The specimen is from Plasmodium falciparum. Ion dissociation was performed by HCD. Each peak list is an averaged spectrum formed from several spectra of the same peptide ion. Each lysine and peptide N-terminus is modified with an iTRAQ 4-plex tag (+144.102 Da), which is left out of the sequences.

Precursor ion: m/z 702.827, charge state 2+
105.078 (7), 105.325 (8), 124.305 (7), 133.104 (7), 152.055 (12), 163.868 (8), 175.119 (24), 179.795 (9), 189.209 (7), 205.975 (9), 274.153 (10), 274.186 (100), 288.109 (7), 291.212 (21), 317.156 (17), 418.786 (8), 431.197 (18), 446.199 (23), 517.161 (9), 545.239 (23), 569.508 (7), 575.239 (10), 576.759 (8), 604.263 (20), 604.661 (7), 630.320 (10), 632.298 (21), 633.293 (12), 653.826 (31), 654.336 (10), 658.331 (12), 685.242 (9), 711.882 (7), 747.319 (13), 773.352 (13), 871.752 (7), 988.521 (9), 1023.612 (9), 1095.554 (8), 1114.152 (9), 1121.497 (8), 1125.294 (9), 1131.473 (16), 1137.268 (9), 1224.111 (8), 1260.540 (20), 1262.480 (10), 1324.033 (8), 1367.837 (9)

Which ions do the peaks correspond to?
y1 +R = 175.119 | y2 +V = 274.186 | y5 +NED = 632.298 | y6 +D = 747.319 | b2 +GD = 317.156 | b3 +N = 431.197 | b4 +N = 545.239 | b5 +I = 658.331 | b6 +D = 773.352 | b9 +NED = 1131.473 | y5 13C = 633.293

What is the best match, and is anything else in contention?
GDNNIDNEDVR
Reliability: 0.99

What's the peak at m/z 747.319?
m/z 747.319 is due to y6, that is, the last 6 residues (DNEDVR), charge 1+.